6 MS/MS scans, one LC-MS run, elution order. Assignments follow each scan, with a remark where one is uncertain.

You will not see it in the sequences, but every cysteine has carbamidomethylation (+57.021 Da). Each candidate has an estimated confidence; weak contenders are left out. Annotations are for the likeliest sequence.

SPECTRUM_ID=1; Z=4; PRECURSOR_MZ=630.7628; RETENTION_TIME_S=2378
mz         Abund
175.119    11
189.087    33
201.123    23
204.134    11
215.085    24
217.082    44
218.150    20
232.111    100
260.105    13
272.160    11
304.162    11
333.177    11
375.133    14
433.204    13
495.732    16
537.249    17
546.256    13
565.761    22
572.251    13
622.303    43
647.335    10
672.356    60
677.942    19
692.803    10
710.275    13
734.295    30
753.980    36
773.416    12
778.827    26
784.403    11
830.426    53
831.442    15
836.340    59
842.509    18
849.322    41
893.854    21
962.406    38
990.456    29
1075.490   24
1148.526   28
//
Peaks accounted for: y(2)+ +GK (204.134), y(6)+ (647.335), y(18)+++ (677.942), y(20)+++ +DI (753.980), b(2)+ +CV (260.105), b(3)+ +D (375.133), a(2)+ (232.111)
Sequences that fit: {"CVDITDHDTEACCGTHLDNTGK as its M+1 isotope": 0.80}

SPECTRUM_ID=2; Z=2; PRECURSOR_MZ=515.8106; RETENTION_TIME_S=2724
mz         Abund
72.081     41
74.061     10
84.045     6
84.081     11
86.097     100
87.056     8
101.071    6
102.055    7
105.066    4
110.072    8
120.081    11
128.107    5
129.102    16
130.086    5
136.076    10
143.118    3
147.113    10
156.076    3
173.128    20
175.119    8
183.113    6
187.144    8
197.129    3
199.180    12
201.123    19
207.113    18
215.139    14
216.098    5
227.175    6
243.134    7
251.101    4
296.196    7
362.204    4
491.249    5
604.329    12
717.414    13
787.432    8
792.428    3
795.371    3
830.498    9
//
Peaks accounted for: y(1)+ +K (147.113), y(3)+ +NT (362.204), y(4)+ +E (491.249), y(5)+ +I (604.329), y(6)+ +I (717.414), y(7)+ +I (830.498), b(2)+ +VT (201.123), y(1)-H2O+ (129.102), y(1)-NH3+ (130.086), b(2)-H2O+ (183.113), b(3)-H2O+ (296.196), a(2)+ (173.128), int TI-CO (187.144), int TI-H2O (197.129), int II-CO (199.180), int TI (215.139), int NT (216.098), int II (227.175), int IE (243.134), imm V (72.081), imm T (74.061), imm E-H2O (84.045), imm K-NH3 (84.081), imm L/I (86.097), imm N (87.056), imm E (102.055)
Sequences that fit: {"VTIIIENTK": 0.99}
Molecular formula: C46H83N11O15
Calculated mass: 1029.6070 Da
Cleavage: one end was not made by the enzyme

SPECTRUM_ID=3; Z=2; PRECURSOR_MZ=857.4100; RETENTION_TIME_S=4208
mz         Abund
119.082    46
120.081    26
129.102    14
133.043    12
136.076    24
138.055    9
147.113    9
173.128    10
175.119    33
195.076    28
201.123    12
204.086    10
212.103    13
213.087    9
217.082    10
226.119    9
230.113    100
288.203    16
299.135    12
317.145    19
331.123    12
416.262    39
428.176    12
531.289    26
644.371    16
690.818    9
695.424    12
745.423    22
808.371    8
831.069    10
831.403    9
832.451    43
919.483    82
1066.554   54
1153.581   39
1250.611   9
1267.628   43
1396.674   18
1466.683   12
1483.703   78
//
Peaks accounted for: y(1)+ +R (175.119), y(2)+ +L (288.203), y(3)+ +Q (416.262), y(4)+ +D (531.289), y(5)+ +L (644.371), y(6)+ +T (745.423), y(7)+ +S (832.451), y(8)+ +S (919.483), y(9)+ +F (1066.554), y(10)+ +S (1153.581), y(11)+ +N (1267.628), y(12)+ +E (1396.674), y(13)+ +S (1483.703), b(2)+ +TQ (230.113), b(3)+ +S (317.145), y(11)-NH3+ (1250.611), y(13)-NH3+ (1466.683), b(2)-H2O+ (212.103), b(2)-NH3+ (213.087), b(3)-H2O+ (299.135), b(4)-H2O+ (428.176), int SE (217.082), int SEN (331.123), imm F (120.081)
Sequences that fit: {"TQSENSFSSTLDQLR as its M+1 isotope": 0.99}
Molecular formula: C70H113N21O29
Calculated mass: 1711.8013 Da

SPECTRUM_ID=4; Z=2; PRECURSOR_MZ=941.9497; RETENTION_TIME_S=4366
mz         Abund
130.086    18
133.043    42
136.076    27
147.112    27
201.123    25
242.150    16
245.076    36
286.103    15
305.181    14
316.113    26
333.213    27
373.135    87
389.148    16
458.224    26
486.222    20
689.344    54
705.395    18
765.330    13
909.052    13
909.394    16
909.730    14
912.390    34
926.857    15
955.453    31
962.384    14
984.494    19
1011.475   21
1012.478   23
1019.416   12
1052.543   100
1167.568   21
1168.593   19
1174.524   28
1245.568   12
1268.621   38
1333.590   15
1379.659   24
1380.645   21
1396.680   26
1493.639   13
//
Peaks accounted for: y(1)+ +K (147.112), y(3)+ +SV (333.213), y(6)+ +CLV (705.395), y(9)+ +PSY (1052.543), y(10)+ +D (1167.568), y(11)+ +T (1268.621), y(12)+ +Q (1396.680), b(2)+ +DE (245.076), b(3)+ +A (316.113), b(4)+ +G (373.135), b(5)+ +I (486.222), y(1)-NH3+ (130.086), y(12)-NH3+ (1379.659), b(9)-H2O+ (909.394), a(5)+ (458.224), int IQ (242.150), imm C(cam) (133.043), imm Y (136.076)
Sequences that fit: {"DEAGIQTDPSYCLVSVK as its M+1 isotope": 0.99}
Molecular formula: C80H128N20O30S
Calculated mass: 1880.8826 Da

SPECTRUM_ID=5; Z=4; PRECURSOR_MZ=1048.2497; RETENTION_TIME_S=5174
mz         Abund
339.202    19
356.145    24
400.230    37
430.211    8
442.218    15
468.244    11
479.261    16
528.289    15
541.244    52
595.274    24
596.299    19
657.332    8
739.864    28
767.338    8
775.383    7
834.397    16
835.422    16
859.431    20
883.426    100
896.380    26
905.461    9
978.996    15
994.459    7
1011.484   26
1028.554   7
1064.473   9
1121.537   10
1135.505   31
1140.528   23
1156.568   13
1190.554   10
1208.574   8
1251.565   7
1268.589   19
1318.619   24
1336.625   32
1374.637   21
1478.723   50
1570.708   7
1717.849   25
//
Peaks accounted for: y(3)+ +PQR (400.230), y(4)+ +Q (528.289), y(5)+ +E (657.332), y(7)+ +PE (883.426), y(7)++ (442.218), y(8)+ +Q (1011.484), y(9)+ +E (1140.528), y(10)+ +Q (1268.589), y(12)+ +PI (1478.723), y(12)++ (739.864), y(13)++ +A (775.383), y(15)+ +PA (1717.849), y(15)++ (859.431), y(18)++ +PAA (978.996), y(21)++ +PEE (1156.568), b(8)+ (905.461), b(10)+ +SE (1121.537), b(11)+ +S (1208.574), b(12)+ +Q (1336.625), y(8)-NH3+ (994.459), y(10)-NH3+ (1251.565), b(11)-H2O+ (1190.554), b(12)-H2O+ (1318.619), int PIQ (339.202), int PEE (356.145), int PIQE (468.244), int PAAPAA (479.261), int PPSMQ (541.244), int PEEPAA (595.274), int PIQEQ (596.299)
Sequences that fit: {"YLLGLSEESESQPPSMQPEEPAAPAAPIQEQPEEQPQR as its M+2 isotope": 0.90}
Molecular formula: C180H279N47O66S
Calculated mass: 4186.9641 Da

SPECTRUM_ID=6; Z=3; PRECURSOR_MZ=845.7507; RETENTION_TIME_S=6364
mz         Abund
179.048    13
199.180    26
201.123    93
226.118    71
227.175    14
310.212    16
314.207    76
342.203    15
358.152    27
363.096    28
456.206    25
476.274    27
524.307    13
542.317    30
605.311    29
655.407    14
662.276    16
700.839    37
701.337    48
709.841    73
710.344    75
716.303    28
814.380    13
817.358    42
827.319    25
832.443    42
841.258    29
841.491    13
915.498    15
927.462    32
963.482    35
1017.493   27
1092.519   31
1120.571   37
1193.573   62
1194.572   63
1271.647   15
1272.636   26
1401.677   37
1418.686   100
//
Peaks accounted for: y(4)+ (476.274), y(5)+ +E (605.311), y(7)+ +NI (832.443), y(8)+ +M (963.482), y(9)+ +E (1092.519), y(10)+ +T (1193.573), y(12)+ +PQ (1418.686), y(12)++ (709.841), b(2)+ +SL (201.123), b(3)+ +I (314.207), b(5)+ +ID (542.317), b(6)+ +L (655.407), b(9)+ +CSD (1017.493), y(12)-NH3+ (1401.677), y(12)-H2O++ (700.839), y(12)-NH3++ (701.337), b(5)-H2O+ (524.307), int LI-CO (199.180), int PQ (226.118), int LI (227.175), int IID (342.203), int CSD (363.096), int PQTE (456.206), y(12)++ M+1 (710.344), y(10)+ M+1 (1194.572)
Sequences that fit: {"SLIIDLCSDVPQTEMNIESLEK as its M+1 isotope": 0.99}
Molecular formula: C107H180N26O40S2
Calculated mass: 2533.2292 Da

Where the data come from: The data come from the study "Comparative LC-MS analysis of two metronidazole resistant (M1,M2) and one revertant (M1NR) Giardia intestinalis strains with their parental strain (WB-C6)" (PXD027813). Sampled organism(s): Giardia lamblia ATCC 50803. Experimental condition: material: trophozoite cells; medium: TYI-S-33; strain: WB-C6; genotype: parental, metronidazole sensitive. Cleaved with trypsin. Fragmentation was carried out by HCD, with Q Exactive Plus as the instrument.